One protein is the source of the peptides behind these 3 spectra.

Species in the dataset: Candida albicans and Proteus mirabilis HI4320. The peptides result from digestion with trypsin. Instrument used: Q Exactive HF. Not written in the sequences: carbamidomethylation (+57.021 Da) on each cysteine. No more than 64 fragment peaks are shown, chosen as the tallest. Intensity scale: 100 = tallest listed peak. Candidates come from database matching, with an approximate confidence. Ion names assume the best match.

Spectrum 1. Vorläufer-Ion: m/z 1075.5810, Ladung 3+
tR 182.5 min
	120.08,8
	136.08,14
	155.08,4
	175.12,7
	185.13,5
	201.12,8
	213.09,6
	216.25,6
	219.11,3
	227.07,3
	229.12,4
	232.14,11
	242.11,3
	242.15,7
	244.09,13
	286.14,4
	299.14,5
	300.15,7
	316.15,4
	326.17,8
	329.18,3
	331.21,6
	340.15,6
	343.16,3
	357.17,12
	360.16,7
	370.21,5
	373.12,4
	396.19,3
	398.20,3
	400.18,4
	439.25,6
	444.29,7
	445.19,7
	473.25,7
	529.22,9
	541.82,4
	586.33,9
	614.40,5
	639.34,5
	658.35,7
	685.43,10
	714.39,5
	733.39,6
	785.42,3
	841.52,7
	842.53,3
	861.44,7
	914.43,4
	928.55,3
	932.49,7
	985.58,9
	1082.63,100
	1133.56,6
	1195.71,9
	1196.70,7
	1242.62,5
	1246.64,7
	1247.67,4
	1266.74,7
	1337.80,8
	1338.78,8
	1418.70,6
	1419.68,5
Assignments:
| m/z | ion |
|---|---|
| 1082.63 | y12 |
| 244.09 | internal QD |
| 357.17 | internal DLQ |
| 232.14 | y2 |
| 685.43 | y7 |
| 985.58 | y11 |
| 1195.71 | y13 |
| 586.33 | b5 |
| 201.12 | internal DI-CO |
| 326.17 | internal PDI |
| 1337.80 | y15 |
| 120.08 | immonium F |
| 1246.64 | b12 |
| 932.49 | b8 |
| 444.29 | y4 |
| 300.15 | internal DIA |
| 473.25 | b4 |
| 175.12 | y1 |
| 1266.74 | y14 |
| 861.44 | b7 |
| 841.52 | y9 |
| 242.15 | internal LQ |
| 360.16 | b3 |
| 439.25 | internal PDIL |
| 213.09 | internal PD |
| 733.39 | b6 |
| 1418.70 | b14 |
| 1133.56 | b11 |
| 331.21 | y3 |
| 614.40 | y6 |
| 299.14 | internal PGSG |
| 185.13 | internal IA |
| 155.08 | internal PG |
| 229.12 | internal DI |
| 286.14 | internal IGD |
| 541.82 | y12++ |
| 928.55 | y10 |
| 242.11 | internal PGS |
| 398.20 | internal PGSGV |
| 343.16 | internal GIGD |
Putative IDs:
1. FPDILFQASGGIGDLQDIAALPGSGVAGIIVGR | confident

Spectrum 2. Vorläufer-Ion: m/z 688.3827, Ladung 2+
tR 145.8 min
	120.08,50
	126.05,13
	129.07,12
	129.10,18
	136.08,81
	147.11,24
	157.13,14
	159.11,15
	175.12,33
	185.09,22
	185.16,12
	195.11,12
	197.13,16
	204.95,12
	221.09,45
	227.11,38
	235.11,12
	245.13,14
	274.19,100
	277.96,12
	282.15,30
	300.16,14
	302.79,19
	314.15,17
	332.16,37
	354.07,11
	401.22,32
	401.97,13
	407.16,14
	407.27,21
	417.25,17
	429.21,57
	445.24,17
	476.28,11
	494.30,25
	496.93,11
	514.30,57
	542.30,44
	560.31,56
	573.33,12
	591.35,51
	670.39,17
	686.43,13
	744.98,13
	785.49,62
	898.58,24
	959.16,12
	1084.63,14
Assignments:
| m/z | ion |
|---|---|
| 274.19 | y2 |
| 136.08 | immonium Y |
| 785.49 | y7 |
| 221.09 | b2 |
| 175.12 | y1 |
| 898.58 | y8 |
| 1084.63 | y10 |
| 407.16 | b4 |
| 686.43 | y6 |
| 573.33 | y5 |
Putative IDs:
1. YGADAIVLALDVR | confident

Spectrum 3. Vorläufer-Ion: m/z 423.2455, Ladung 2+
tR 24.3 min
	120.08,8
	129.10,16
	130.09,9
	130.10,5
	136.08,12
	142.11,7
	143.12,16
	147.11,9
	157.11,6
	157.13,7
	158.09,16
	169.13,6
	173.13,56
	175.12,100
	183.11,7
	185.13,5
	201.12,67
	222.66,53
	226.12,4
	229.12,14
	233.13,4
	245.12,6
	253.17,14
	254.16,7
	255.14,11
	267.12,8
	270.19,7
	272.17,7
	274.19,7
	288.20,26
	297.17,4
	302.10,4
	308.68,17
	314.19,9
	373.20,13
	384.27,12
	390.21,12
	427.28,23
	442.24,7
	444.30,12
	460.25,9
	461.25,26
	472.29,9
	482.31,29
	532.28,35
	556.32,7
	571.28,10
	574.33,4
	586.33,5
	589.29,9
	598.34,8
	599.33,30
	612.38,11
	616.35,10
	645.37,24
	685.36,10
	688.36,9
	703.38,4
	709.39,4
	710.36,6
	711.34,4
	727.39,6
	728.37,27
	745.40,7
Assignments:
| m/z | ion |
|---|---|
| 175.12 | y1 |
| 201.12 | b2 |
| 173.13 | a2 |
| 532.28 | y6 |
| 461.25 | y5 |
| 645.37 | y7 |
| 158.09 | y1-NH3 |
| 390.21 | y4 |
| 183.11 | b2-H2O |
| 245.12 | y2-NH3 |
| 157.11 | y1-H2O |
Putative IDs:
1. SLLAAGASR | confident

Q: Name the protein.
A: 1-(5-phosphoribosyl)-5-[(5-phosphoribosylamino)methylideneamino] imidazole-4-carboxamide isomerase (hisA, B4ESZ9, Proteus mirabilis).

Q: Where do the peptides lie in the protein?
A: SLLAAGASR (90-98), YGADAIVLALDVR (119-131), FPDILFQASGGIGDLQDIAALPGSGVAGIIVGR (194-226).

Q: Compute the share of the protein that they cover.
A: Out of 245 residues, 55; that is 22%.